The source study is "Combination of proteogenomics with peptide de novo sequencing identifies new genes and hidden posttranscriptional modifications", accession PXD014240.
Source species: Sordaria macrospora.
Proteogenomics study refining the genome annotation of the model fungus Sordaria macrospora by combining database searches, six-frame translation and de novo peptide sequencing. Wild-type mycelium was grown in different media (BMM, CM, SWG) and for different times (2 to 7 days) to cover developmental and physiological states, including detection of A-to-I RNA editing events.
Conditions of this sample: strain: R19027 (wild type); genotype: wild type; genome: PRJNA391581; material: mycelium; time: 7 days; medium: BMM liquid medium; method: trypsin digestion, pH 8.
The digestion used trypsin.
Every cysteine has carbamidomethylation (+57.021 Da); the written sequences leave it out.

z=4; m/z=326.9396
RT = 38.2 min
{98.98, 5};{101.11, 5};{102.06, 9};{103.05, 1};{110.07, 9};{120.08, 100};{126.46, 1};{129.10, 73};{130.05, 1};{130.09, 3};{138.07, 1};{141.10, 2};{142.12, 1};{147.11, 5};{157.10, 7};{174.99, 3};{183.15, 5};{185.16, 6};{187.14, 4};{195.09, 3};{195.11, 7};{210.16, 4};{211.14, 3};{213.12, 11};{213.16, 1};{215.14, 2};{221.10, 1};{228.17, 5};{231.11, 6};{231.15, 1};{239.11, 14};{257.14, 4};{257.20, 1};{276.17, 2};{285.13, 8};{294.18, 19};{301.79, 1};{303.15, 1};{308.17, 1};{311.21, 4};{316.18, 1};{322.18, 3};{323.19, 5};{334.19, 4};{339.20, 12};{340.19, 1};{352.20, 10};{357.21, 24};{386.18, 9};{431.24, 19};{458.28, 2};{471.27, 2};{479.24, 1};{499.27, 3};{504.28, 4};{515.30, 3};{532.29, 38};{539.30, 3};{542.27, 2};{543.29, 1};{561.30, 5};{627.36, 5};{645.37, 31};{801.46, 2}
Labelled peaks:
  147.11 y1
  294.18 y2
  431.24 y3
  532.29 y4
  645.37 y5
  323.19 y5 2+
  801.46 y7
  539.30 y9 2+
  228.17 b2
  357.21 b3
  504.28 b4
  561.30 b5
  129.10 y1-H2O
  130.09 y1-NH3
  276.17 y2-H2O
  627.36 y5-H2O
  210.16 b2-H2O
  211.14 b2-NH3
  339.20 b3-H2O
  340.19 b3-NH3
  543.29 b5-H2O
  322.18 b6-NH3 2+
  101.11 a1
  157.10 internal GV
  185.16 internal VL-CO
  187.14 internal LT-CO
  213.16 internal VL
  215.14 internal LT
  221.10 internal TH-H2O
  239.11 internal TH
  257.14 internal HF-CO
  285.13 internal HF
  334.19 internal LTH-H2O
  352.20 internal LTH
  386.18 internal THF
  499.27 internal LTHF
  102.06 Imm-E
  110.07 Imm-H
  120.08 Imm-F
Assignment: KVEFGVLTHFK - 99%
PTMs: none; Calculated mass: 1303.7289 Da; Intensity explained: 87%; Backbone bonds with an ion: 9 of 10; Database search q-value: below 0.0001; Source protein: Valine--tRNA ligase, mitochondrial (SMACR_05409, A0A8S8ZMW2); Taxon: Sordaria macrospora; Order not fixed by the main ion series: K1-V2